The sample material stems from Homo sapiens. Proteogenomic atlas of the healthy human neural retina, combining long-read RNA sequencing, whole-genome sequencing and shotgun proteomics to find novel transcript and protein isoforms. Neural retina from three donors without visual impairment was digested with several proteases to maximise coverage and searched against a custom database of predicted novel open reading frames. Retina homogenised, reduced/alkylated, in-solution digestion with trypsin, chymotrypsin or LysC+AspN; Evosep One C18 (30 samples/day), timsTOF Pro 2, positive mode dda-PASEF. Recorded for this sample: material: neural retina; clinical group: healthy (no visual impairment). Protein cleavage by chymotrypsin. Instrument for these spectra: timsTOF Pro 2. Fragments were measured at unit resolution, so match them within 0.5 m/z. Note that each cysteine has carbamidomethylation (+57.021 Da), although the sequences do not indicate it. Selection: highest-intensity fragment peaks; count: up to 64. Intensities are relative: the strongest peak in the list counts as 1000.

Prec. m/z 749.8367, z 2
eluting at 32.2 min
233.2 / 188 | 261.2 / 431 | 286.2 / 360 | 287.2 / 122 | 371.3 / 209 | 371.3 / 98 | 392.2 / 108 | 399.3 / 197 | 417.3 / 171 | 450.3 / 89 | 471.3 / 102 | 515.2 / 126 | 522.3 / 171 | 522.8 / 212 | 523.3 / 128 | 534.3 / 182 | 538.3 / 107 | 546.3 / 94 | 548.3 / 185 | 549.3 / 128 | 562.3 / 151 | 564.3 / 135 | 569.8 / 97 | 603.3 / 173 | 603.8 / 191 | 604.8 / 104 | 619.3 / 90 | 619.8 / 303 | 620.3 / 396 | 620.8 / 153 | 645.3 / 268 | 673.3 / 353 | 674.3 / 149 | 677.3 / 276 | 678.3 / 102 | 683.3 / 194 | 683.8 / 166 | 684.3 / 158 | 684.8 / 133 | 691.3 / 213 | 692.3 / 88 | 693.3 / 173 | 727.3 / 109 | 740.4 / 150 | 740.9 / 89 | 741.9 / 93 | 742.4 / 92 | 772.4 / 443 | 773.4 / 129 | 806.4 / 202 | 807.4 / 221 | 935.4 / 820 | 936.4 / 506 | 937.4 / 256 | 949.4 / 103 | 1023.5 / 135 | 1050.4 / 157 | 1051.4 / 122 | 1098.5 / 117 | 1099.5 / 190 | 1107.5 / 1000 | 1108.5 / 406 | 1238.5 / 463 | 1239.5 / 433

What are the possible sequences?
LFMGDYVDRGYY (confident)

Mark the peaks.
1107.5 [y9]; 935.4 [y7]; 936.4 [y7 M+1]; 1238.5 [y10]; 772.4 [y6]; 1239.5 [y10 M+1]; 261.2 [b2]; 1108.5 [y9 M+1]; 673.3 [y5]; 619.8 [y10(2+)]; 233.2 [a2]; 693.3 [y11(2+)]; 1050.4 [y8]; 674.3 [y5 M+1]; 564.3 [b5]; 773.4 [y6 M+1]; 1051.4 [y8 M+1]; 727.3 [b6]; 392.2 [b3]; 546.3 [b5-H2O]; 740.9 [precursor-H2O(2+)]

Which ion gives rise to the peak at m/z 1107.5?
Assignment for m/z 1107.5: y9, i.e. the last 9 residues (GDYVDRGYY), charge 1+.

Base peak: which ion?
m/z 1107.5 corresponds to y9, i.e. the last 9 residues (GDYVDRGYY), charge 1+.

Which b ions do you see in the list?
b2, b3, b5 and b6.

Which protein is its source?
Serine/threonine-protein phosphatase 2A catalytic subunit alpha isoform (PPP2CA, P67775), residues 81 to 92; it is shared, with other genes numbering 1.